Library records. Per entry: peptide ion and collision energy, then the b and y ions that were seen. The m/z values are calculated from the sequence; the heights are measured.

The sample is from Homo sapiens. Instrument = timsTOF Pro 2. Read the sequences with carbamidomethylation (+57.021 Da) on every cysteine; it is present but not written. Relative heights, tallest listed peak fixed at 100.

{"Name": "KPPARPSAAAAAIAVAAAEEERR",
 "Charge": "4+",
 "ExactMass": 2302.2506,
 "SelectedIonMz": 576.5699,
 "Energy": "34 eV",
 "msms": [[394.245, 62, "b4"], [460.263, 46, "y3"], [545.312, 72, "b12^2"], [637.372, 100, "b14^2"], [678.865, 55, "y13^2"], [789.385, 55, "y6"], [860.422, 18, "y7"], [876.505, 46, "b9"], [877.463, 40, "y18^2"], [931.459, 33, "y8"], [947.542, 20, "b10"], [1089.616, 23, "b12"]]}

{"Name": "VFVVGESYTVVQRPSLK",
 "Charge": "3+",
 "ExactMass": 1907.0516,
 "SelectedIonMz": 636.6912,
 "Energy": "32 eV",
 "msms": [[247.144, 73, "b2"], [346.213, 42, "b3"], [444.282, 43, "y4"], [600.383, 25, "y5"], [703.886, 34, "y12^2"], [728.441, 42, "y6"], [732.396, 100, "y13^2"], [732.896, 45, "b13^2"], [781.930, 40, "y14^2"], [827.510, 22, "y7"], [831.465, 43, "y15^2"], [904.999, 37, "y16^2"], [926.578, 31, "y8"], [982.488, 19, "b9"], [1027.626, 21, "y9"], [1190.689, 36, "y10"], [1277.721, 26, "y11"], [1464.785, 19, "b13"]]}

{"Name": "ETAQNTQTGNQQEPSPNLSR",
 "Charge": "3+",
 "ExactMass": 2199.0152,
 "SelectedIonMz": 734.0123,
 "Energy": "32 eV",
 "msms": [[262.151, 26, "y2"], [293.669, 45, "y5^2"], [385.711, 66, "y7^2"], [430.193, 21, "b4"], [489.278, 33, "y4"], [514.262, 46, "y9^2"], [544.236, 30, "b5"], [578.291, 33, "y10^2"], [586.331, 25, "y5"], [645.284, 27, "b6"], [663.823, 37, "y12^2"], [673.363, 22, "y6"], [714.347, 23, "y13^2"], [770.416, 100, "y7"], [773.342, 33, "b7"], [778.377, 26, "y14^2"], [885.922, 20, "y16^2"], [899.458, 24, "y8"], [931.412, 12, "b9"], [949.951, 6, "y17^2"], [1027.517, 47, "y9"], [1045.454, 32, "b10"], [1155.575, 11, "y10"], [1173.513, 18, "b11"], [1269.618, 20, "y11"], [1301.572, 19, "b12"], [1430.614, 13, "b13"]]}

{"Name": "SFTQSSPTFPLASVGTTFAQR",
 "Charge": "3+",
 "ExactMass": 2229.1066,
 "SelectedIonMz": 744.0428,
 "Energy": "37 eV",
 "msms": [[235.108, 98, "b2"], [464.214, 51, "b4"], [521.283, 64, "y4"], [622.331, 34, "y5"], [624.341, 25, "y12^2"], [638.278, 100, "b6"], [723.378, 62, "y6"], [780.400, 75, "y7"], [840.441, 55, "y16^2"], [879.468, 40, "y8"], [966.500, 95, "y9"], [983.447, 47, "b9"], [1037.537, 48, "y10"]]}

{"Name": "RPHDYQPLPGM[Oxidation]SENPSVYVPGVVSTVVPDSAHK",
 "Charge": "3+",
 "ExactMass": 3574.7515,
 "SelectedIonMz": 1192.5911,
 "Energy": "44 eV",
 "msms": [[254.161, 66, "b2"], [442.241, 47, "y4"], [506.247, 54, "b4"], [619.841, 100, "y12^2"], [654.321, 94, "y6"], [669.310, 10, "b5"], [696.878, 84, "y14^2"], [746.412, 38, "y15^2"], [753.389, 73, "y7"], [797.369, 76, "b6"], [819.870, 49, "b14^2"], [852.457, 27, "y8"], [894.422, 53, "b7"], [911.912, 69, "b16^2"], [953.505, 68, "y9"], [1007.506, 16, "b8"], [1040.537, 54, "y10"], [1042.978, 41, "b18^2"], [1092.513, 79, "b19^2"], [1139.605, 41, "y11"], [1208.097, 25, "y23^2"], [1392.748, 47, "y14"], [1461.726, 39, "b27^2"], [1491.817, 22, "y15"], [1654.880, 25, "y16"]]}

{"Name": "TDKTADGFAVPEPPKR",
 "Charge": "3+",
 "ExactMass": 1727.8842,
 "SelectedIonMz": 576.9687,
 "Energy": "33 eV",
 "msms": [[345.177, 40, "b3"], [362.211, 100, "y6^2"], [411.745, 43, "y7^2"], [418.693, 56, "b8^2"], [446.225, 36, "b4"], [454.211, 50, "b9^2"], [497.319, 99, "y4"], [517.262, 46, "b5"], [549.309, 37, "y10^2"], [616.793, 35, "b12^2"], [626.362, 28, "y5"], [632.289, 45, "b6"], [642.341, 19, "y12^2"], [689.310, 46, "b7"], [692.865, 64, "y13^2"], [723.415, 100, "y6"], [814.426, 10, "y15^2"], [822.483, 31, "y7"], [836.378, 52, "b8"], [893.520, 21, "y8"], [907.416, 39, "b9"], [1006.484, 20, "b10"]]}

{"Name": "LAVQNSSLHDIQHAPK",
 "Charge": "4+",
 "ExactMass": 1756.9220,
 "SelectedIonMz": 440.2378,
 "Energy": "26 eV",
 "msms": [[244.166, 60, "y2"], [315.203, 39, "y3"], [526.298, 64, "b5"], [573.307, 64, "y10^2"], [580.320, 85, "y5"], [616.823, 100, "y11^2"], [673.844, 83, "y12^2"], [693.404, 49, "y6"], [737.873, 56, "y13^2"], [808.431, 61, "y7"], [945.490, 44, "y8"]]}

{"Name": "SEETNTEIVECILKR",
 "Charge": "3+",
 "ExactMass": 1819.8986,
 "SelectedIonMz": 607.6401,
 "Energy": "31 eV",
 "msms": [[217.082, 40, "b2"], [303.214, 27, "y2"], [346.124, 36, "b3"], [416.298, 44, "y3"], [447.172, 37, "b4"], [515.807, 100, "y8^2"], [529.382, 42, "y4"], [580.329, 29, "y9^2"], [630.853, 41, "y10^2"], [687.874, 48, "y11^2"], [689.413, 21, "y5"], [738.398, 31, "y12^2"], [802.919, 77, "y13^2"], [818.455, 44, "y6"], [904.389, 29, "b8"], [917.524, 53, "y7"], [1030.608, 16, "y8"], [1159.650, 22, "y9"], [1260.698, 25, "y10"]]}

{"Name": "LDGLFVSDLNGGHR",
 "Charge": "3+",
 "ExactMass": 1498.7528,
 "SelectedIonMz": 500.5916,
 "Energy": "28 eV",
 "msms": [[229.118, 60, "b2"], [286.140, 58, "b3"], [399.224, 48, "b4"], [426.221, 50, "y4"], [428.207, 100, "y8^2"], [540.264, 46, "y5"], [546.292, 31, "b5"], [551.275, 57, "y10^2"], [636.328, 51, "y12^2"], [645.361, 34, "b6"], [653.348, 12, "y6"], [693.842, 61, "y13^2"], [768.375, 41, "y7"], [855.407, 38, "y8"], [954.475, 43, "y9"], [1101.544, 47, "y10"]]}

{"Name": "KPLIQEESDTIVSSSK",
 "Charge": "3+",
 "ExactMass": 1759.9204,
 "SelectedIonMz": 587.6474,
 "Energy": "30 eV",
 "msms": [[321.177, 25, "y3"], [339.239, 22, "b3"], [408.209, 28, "y4"], [452.323, 25, "b4"], [507.277, 100, "y5"], [571.290, 29, "b10^2"], [580.382, 31, "b5"], [620.361, 20, "y6"], [709.424, 34, "b6"], [721.409, 26, "y7"], [768.394, 26, "y14^2"], [836.436, 26, "y8"], [838.467, 23, "b7"], [923.468, 17, "y9"], [925.499, 19, "b8"], [1040.526, 13, "b9"], [1052.511, 11, "y10"], [1141.573, 6, "b10"], [1254.658, 4, "b11"]]}